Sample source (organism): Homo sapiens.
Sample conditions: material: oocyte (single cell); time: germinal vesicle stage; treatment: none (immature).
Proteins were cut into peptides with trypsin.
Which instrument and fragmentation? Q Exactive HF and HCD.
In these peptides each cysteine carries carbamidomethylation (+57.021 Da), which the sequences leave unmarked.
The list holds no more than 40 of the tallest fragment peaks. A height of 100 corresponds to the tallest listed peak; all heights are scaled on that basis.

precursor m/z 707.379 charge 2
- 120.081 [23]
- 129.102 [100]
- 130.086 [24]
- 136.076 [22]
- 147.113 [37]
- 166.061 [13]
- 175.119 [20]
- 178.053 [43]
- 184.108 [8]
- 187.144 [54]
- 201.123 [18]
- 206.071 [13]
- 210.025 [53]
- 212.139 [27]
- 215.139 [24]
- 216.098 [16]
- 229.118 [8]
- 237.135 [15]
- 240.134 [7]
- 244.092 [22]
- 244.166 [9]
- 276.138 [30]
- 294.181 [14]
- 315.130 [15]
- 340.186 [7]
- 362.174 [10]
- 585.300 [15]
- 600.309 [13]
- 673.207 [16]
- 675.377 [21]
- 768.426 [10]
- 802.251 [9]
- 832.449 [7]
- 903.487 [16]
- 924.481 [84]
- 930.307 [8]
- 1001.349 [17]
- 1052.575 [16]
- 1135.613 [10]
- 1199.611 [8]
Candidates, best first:
- TIM(ox)KPLEYQFK: almost certain
Backbone bonds with an ion: 6 of 10
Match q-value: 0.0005
Neutral mass: 1412.743 Da
Order taken from the database: T1-I2, P5-E7, Y8-Q9
Interpreted peaks:
- F immonium, 120.081
- y1-H2O, 129.102
- y1-NH3, 130.086
- Y immonium, 136.076
- y1, 147.113
- a2, 187.144
- b2, 215.139
- y2, 294.181
- PLE internal, 340.186
- b3, 362.174
- y4, 585.300
- y9(2+), 600.309
- prec-CH4SO(2+), 675.377
- y7, 924.481
- y8, 1052.575
- y9-CH4SO, 1135.613
- y9, 1199.611